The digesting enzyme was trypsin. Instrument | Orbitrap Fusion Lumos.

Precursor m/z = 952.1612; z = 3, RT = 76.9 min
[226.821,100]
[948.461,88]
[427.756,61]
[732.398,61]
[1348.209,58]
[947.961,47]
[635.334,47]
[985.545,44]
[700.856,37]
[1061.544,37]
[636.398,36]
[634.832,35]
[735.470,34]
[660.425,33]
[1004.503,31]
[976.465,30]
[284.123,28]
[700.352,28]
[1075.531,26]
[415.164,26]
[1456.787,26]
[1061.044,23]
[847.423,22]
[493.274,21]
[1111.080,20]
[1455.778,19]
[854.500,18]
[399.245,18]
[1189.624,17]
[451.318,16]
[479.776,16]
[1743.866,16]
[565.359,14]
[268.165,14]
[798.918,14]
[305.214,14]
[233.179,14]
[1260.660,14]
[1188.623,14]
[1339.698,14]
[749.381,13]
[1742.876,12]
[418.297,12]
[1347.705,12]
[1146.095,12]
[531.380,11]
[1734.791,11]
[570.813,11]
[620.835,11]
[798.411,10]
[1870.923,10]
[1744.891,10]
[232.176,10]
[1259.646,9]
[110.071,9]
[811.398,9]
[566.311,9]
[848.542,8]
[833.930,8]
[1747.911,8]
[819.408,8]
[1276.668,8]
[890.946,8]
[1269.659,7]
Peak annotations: imm. H (110.07); internal PVA (268.17); internal PGE (284.12); tag ion (305.21); b4^2+ (399.25); internal MPGE (415.16); b1 (418.30); b5^2+ (427.76); b6^2+ (493.27); b2 (531.38); b9^2+ (634.83); b9^2+ iso1 (635.33); b3 (660.43); b10^2+ (700.35); b10^2+ iso1 (700.86); y7 (732.40); b12^2+ (798.41); b12^2+ iso1 (798.92); b13^2+ (833.93); y8 (847.42); b5 (854.50); y9 (976.47); b6 (985.55); y10 (1075.53); y11 (1188.62); y11 iso1 (1189.62); y12 (1259.65); y12 iso1 (1260.66); y14 (1455.78); y14 iso1 (1456.79)
Candidate: (tmtpro)-LIEHGMPGEMPVAIVEN(deam)GTAVTQR
ID confidence: 98%
Modifications: a TMTpro tag on the N-terminus and deamidation on N17; Chemical formula: C117[13C]7H205N31[15N]2O39S2; Calculated mass: 2853.4689 Da; Precursor mass error: -2.5 ppm; Cleavages seen: 14 of 23; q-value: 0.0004; Order not fixed by the main ion series: P7-E9, P11-V12, G18-R24